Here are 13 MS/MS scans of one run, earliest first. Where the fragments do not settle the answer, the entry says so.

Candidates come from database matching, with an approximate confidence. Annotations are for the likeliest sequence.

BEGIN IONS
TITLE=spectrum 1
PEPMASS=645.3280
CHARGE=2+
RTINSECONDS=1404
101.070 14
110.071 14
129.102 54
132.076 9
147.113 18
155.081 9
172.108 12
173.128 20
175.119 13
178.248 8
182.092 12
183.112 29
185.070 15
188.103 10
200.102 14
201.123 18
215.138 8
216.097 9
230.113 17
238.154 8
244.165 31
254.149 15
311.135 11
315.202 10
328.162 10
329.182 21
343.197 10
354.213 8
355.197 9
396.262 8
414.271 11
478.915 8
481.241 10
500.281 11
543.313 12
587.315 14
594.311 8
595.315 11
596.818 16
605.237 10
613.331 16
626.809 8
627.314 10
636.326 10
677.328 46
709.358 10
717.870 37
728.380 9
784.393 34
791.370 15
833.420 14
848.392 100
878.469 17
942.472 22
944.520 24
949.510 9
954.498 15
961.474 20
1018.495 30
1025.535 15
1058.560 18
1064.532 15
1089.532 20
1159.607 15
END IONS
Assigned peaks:
mz,ion
147.113,y1
244.165,y2
500.281,y5
587.315,y6
791.370,y8
848.392,y9
961.474,y10
481.241,y10++
1018.495,y11
1089.532,y12
201.123,b2
329.182,b4
129.102,y1-H2O
354.213,y3-H2O
355.197,y3-NH3
784.393,y9-CH4SO
954.498,y11-CH4SO
1025.535,y12-CH4SO
183.112,b2-H2O
254.149,b3-H2O
173.128,a2
613.331,prec-CH4SO++
636.326,prec-H2O++
216.097,internal SGA
230.113,internal TAG
343.197,internal TAGL
101.070,imm(Q)
Best match: VTAGLGGM(ox)SGAQPK
Assignment confidence: firm
Modified residues: oxidation on M8
Error: -2.4 ppm
Share of listed intensity explained: 54%

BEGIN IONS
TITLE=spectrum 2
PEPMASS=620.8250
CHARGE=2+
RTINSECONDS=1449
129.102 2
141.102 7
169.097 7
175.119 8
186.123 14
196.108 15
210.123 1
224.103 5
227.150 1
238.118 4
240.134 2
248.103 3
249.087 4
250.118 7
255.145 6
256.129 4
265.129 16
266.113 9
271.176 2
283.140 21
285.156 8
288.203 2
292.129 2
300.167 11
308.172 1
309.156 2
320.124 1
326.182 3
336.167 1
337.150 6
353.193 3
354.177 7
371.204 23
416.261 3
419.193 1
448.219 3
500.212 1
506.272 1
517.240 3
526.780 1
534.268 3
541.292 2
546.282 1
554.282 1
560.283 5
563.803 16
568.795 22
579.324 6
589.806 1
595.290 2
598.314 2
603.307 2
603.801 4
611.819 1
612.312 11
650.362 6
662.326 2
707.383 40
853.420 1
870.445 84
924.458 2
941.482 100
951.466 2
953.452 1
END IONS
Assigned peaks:
mz,ion
175.119,y1
288.203,y2
416.261,y3
579.324,y4
650.362,y5
707.383,y6
870.445,y7
941.482,y8
563.803,y9++
300.167,b2
371.204,b3
534.268,b4
662.326,b6
953.452,b8
271.176,y2-NH3
853.420,y7-NH3
924.458,y8-NH3
283.140,b2-NH3
353.193,b3-H2O
354.177,b3-NH3
517.240,b4-NH3
506.272,a4
611.819,prec-H2O++
612.312,prec-NH3++
292.129,internal YQ
Best match: NK(cam)AYGAYQLR
Assignment confidence: fair

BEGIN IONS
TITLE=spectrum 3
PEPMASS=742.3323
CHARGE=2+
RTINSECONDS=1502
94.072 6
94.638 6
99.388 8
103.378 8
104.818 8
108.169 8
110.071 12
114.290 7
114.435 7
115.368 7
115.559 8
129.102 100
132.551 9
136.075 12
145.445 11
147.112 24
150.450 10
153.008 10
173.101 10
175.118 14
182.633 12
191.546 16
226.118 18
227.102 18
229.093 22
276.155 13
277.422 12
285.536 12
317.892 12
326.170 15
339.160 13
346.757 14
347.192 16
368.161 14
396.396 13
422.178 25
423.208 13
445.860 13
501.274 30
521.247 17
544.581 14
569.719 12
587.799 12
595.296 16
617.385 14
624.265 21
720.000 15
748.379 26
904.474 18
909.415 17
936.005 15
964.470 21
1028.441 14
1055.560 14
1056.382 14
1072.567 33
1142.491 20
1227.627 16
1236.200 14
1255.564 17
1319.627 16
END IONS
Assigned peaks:
mz,ion
175.118,y1
501.274,y4
1028.441,y8
1142.491,y9
1255.564,y10
229.093,b2
136.075,imm(Y)
Best match: NNLNSM(diox)YNPQTR
Assignment confidence: speculative

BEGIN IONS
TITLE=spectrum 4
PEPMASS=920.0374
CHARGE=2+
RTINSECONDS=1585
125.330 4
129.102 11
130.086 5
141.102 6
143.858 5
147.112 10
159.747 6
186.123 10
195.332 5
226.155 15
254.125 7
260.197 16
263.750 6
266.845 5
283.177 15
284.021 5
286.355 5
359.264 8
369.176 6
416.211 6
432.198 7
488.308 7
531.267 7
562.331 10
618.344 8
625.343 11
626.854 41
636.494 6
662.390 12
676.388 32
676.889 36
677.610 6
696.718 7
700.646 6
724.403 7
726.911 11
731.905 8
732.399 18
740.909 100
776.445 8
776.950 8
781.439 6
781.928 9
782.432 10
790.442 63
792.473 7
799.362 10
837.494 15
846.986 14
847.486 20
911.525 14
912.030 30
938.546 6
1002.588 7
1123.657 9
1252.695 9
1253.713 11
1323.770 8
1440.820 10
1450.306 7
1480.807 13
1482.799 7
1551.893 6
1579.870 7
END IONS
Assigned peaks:
mz,ion
147.112,y1
260.197,y2
359.264,y3
488.308,y4
1002.588,y8
1440.820,y12
625.343,b5
724.403,b6
837.494,b7
938.546,b8
1123.657,b9
562.331,b9++
1252.695,b10
626.854,b10++
676.388,b11++
1480.807,b12
740.909,b12++
1579.870,b13
790.442,b13++
846.986,b14++
129.102,y1-H2O
130.086,y1-NH3
1551.893,y13-NH3
776.445,y13-NH3++
254.125,b2-NH3
618.344,b10-NH3++
731.905,b12-H2O++
732.399,b12-NH3++
781.439,b13-H2O++
781.928,b13-NH3++
911.525,prec-NH3++
226.155,internal KP
416.211,internal TK(cam)E
676.889,b11++ M+1
776.950,y13-NH3++ M+1
782.432,b13-NH3++ M+1
847.486,b14++ M+1
Best match: NRKPEVITK(cam)EVEVIK
Assignment confidence: fair

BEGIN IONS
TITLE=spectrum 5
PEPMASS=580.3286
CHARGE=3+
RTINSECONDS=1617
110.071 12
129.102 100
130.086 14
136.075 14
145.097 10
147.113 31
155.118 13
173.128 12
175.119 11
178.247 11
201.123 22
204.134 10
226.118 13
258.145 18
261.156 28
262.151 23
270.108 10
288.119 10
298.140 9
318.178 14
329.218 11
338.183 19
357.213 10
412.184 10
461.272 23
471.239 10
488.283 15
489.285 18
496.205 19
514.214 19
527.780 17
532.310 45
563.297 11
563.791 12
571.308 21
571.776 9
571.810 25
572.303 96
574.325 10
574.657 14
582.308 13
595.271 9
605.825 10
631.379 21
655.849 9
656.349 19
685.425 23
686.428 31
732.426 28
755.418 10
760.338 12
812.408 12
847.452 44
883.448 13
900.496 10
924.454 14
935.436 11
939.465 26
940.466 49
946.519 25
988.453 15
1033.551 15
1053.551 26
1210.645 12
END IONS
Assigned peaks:
mz,ion
147.113,y1
261.156,y2
318.178,y3
488.283,y5
939.465,y10
329.218,b3
685.425,b7
129.102,y1-H2O
130.086,y1-NH3
110.071,imm(H)
686.428,b7 M+1
940.466,y10 M+1
Best match: KTVVTGVIGADAHAVGNK isolated at M+2
Assignment confidence: good
Modified residues: none
Share of listed intensity explained: 28%

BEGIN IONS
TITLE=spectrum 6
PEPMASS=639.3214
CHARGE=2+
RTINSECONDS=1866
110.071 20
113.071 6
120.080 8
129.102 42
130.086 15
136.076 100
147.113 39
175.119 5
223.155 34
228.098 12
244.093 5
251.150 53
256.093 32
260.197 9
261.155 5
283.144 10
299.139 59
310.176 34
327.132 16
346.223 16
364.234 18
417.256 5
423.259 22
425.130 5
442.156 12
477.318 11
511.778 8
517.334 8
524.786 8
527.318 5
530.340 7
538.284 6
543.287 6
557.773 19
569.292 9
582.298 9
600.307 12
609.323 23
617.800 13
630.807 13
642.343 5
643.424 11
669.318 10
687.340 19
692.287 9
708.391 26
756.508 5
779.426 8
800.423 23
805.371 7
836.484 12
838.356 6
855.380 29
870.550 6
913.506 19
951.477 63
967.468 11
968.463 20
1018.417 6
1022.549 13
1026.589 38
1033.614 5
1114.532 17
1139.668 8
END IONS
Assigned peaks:
mz,ion
147.113,y1
310.176,y2
423.259,y3
538.284,y4
609.323,y5
708.391,y6
836.484,y7
1022.549,y9
511.778,y9++
569.292,y10++
256.093,b2
327.132,b3
442.156,b4
669.318,b6
855.380,b8
968.463,b9
129.102,y1-H2O
130.086,y1-NH3
425.130,b4-NH3
838.356,b8-NH3
113.071,a1
228.098,a2
630.807,prec-NH3++
136.076,imm(Y)
Best match: (+26)-NDADKVADIYK
Assignment confidence: good
Modified residues: an acetaldehyde adduct on the N-terminus
Error: -1.3 ppm
Share of listed intensity explained: 46%

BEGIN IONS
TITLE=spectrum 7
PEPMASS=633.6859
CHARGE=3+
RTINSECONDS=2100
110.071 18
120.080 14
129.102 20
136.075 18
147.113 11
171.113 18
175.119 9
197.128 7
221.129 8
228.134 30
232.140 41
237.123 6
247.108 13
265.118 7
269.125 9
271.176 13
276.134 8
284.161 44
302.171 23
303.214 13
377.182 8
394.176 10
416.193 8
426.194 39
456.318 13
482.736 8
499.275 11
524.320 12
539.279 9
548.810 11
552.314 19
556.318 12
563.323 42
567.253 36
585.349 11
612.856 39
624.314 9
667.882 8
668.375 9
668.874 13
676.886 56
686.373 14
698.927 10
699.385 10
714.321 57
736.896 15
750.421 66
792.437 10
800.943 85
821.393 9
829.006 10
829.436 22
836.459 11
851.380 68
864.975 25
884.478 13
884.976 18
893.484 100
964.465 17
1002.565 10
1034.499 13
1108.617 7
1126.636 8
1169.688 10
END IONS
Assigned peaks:
mz,ion
147.113,y1
303.214,y2
563.323,y9++
612.856,y10++
676.886,y11++
750.421,y12++
800.943,y13++
836.459,y14++
864.975,y15++
893.484,y16++
171.113,b2
228.134,b3
129.102,y1-H2O
1108.617,y9-NH3
667.882,y11-H2O++
668.375,y11-NH3++
792.437,y13-NH3++
884.478,y16-H2O++
884.976,y16-NH3++
197.128,internal VP
276.134,internal FQ
377.182,internal TFQ
120.080,imm(F)
668.874,y11-NH3++ M+1
Best match: IGGATFQVPTE(me)IRPDRK
Assignment confidence: tentative
Lower-ranked matches: IGGATFQVPTEIRPD(me)RK - speculative; IGGATFQVPTEIR(me)PDRK - speculative
These differ only in where the modification sits.

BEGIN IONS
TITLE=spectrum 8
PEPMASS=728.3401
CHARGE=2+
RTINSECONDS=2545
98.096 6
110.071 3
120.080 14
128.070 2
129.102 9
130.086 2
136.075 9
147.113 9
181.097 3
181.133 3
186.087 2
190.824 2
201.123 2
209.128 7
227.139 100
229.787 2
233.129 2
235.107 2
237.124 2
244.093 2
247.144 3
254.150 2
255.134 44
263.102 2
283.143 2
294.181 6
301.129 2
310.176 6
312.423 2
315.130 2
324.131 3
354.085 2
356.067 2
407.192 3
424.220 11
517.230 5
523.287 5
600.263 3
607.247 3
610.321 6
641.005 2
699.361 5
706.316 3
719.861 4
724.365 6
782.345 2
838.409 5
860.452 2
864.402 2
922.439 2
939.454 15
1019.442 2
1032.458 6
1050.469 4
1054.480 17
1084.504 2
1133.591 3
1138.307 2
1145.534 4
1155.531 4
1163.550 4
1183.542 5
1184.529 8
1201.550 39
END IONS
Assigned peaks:
mz,ion
147.113,y1
310.176,y2
424.220,y3
523.287,y4
610.321,y5
724.365,y6
838.409,y7
939.454,y8
1054.480,y9
1201.550,y10
255.134,b2
517.230,b4
1032.458,b9
129.102,y1-H2O
130.086,y1-NH3
407.192,y3-NH3
1183.542,y10-H2O
1184.529,y10-NH3
237.124,b2-H2O
600.263,b5-H2O
128.070,a1
227.139,a2
235.107,internal FD-CO
247.144,internal VF
263.102,internal FD
120.080,imm(F)
136.075,imm(Y)
Best match: (+26)-EVFDTNNSVNYK
Assignment confidence: good
Modified residues: an acetaldehyde adduct on the N-terminus
Error: -1.5 ppm
Share of listed intensity explained: 76%

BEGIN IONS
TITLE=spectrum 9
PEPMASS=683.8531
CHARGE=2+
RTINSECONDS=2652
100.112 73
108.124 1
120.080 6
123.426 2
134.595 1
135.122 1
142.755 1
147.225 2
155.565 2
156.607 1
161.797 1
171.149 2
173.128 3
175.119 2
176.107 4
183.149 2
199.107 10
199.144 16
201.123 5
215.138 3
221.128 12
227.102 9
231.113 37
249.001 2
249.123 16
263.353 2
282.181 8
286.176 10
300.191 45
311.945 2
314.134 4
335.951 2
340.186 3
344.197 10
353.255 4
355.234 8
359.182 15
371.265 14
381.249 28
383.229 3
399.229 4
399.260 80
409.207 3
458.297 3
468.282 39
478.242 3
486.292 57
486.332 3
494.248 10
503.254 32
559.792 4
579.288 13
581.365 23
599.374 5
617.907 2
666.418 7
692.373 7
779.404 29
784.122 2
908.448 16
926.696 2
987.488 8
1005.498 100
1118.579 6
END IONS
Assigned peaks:
mz,ion
175.119,y1
478.242,y3
579.288,y4
692.373,y5
779.404,y6
908.448,y7
1005.498,y8
503.254,y8++
1118.579,y9
559.792,y9++
249.123,b2
359.182,y2-H2O
987.488,y8-H2O
494.248,y8-H2O++
231.113,b2-H2O
344.197,b3-H2O
221.128,a2
314.134,internal PES
340.186,internal LPE
120.080,imm(F)
Best match: FTLPESLTTW(ox)R
Assignment confidence: fair

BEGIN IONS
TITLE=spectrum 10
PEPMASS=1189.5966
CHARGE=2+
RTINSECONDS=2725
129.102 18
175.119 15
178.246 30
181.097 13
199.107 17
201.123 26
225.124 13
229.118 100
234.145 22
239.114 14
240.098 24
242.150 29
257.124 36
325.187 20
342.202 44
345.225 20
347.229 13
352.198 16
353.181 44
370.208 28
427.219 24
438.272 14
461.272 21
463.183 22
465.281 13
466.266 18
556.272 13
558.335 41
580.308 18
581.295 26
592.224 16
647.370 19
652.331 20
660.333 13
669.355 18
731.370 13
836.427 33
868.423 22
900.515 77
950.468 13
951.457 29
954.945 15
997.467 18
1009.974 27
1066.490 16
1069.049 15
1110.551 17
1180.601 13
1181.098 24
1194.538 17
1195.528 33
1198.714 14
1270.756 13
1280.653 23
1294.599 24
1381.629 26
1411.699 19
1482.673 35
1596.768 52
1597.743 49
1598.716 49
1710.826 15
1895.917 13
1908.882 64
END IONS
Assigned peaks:
mz,ion
660.333,y6
731.370,y7
868.423,y8
997.467,y9
1110.551,y10
1280.653,y12
1411.699,y13
1596.768,y15
1895.917,y18
257.124,b2
370.208,b3
669.355,b6
129.102,y1-H2O
201.123,y2-NH3
239.114,b2-H2O
240.098,b2-NH3
352.198,b3-H2O
353.181,b3-NH3
465.281,b4-H2O
466.266,b4-NH3
580.308,b5-H2O
581.295,b5-NH3
652.331,b6-NH3
1180.601,prec-H2O++
1181.098,prec-NH3++
242.150,internal AIG
342.202,internal IID
Best match: QQIIDAIGQMGIIEHAQENAAK
Assignment confidence: good
Modified residues: none
Error: -11.5 ppm
Share of listed intensity explained: 38%

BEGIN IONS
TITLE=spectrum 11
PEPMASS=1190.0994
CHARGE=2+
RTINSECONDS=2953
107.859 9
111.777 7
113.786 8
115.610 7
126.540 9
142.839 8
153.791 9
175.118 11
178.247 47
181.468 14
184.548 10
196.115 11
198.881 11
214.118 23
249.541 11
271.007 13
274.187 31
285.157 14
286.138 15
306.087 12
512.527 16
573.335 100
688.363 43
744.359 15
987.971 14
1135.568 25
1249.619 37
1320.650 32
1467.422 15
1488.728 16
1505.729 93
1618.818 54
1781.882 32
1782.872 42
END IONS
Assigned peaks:
mz,ion
175.118,y1
274.187,y2
573.335,y5
688.363,y6
1135.568,y10
1249.619,y11
1320.650,y12
1505.729,y14
1618.818,y15
1781.882,y16
214.118,b2
744.359,b7-NH3
286.138,internal DGI
1782.872,y16 M+1
Best match: VNVDGIYLGQANGYQVN(deam)GLEVR
Assignment confidence: firm
Modified residues: deamidation on N17
Error: -1.0 ppm
Share of listed intensity explained: 68%

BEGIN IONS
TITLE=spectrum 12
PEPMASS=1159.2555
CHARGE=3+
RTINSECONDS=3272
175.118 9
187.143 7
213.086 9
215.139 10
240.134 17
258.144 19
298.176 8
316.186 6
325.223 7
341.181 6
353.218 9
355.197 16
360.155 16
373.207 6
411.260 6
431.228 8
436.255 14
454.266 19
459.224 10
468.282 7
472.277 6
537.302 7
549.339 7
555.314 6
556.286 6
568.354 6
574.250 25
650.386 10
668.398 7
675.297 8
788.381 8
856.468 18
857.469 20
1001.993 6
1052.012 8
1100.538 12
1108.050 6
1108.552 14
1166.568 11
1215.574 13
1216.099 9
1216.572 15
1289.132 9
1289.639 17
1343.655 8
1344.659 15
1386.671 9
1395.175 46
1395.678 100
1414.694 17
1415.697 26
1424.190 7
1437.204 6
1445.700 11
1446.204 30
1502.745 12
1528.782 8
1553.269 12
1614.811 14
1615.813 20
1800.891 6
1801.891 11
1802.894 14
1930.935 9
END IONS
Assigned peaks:
mz,ion
175.118,y1
556.286,y4
856.468,y7
1100.538,y9
1215.574,y10
1343.655,y11
1414.694,y12
1614.811,y14
1800.891,y15
1108.050,y19++
258.144,b3
472.277,b5
240.134,b3-H2O
353.218,b4-H2O
454.266,b5-H2O
668.398,b7-H2O
1415.697,b26-NH3++
298.176,internal TLT-H2O
316.186,internal TLT
360.155,internal PDF
373.207,internal GTLT
459.224,internal PDFV
574.250,internal PDFVD
857.469,y7 M+1
1108.552,y19++ M+1
1216.572,y10 M+1
1344.659,y11 M+1
1615.813,y14 M+1
1801.891,y15 M+1
1802.894,y15 M+2
Best match: VGTLTLTPDFVDITAEWSIAKDEDKTAAFYR isolated at M+2
Assignment confidence: good
Modified residues: none
Share of listed intensity explained: 47%

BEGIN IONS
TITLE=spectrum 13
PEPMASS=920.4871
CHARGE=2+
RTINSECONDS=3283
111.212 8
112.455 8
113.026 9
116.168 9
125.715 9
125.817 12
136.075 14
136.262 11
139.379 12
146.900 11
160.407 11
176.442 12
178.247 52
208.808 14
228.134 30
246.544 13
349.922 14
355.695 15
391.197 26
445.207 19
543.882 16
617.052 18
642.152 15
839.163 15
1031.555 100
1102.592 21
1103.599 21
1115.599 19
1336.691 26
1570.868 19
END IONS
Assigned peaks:
mz,ion
1031.555,y9
1102.592,y10
1336.691,y12
228.134,b2
391.197,b3
136.075,imm(Y)
1103.599,y10 M+1
Best match: INYLAYAP(ox)EIAAVM(ox)LR
Assignment confidence: speculative

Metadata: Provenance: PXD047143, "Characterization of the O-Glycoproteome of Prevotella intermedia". The sample is from Prevotella intermedia ATCC 25611 = DSM 20706. Conditions of this sample: strain: ATCC 25611. The digestion used trypsin. Instrument = Orbitrap Fusion Lumos.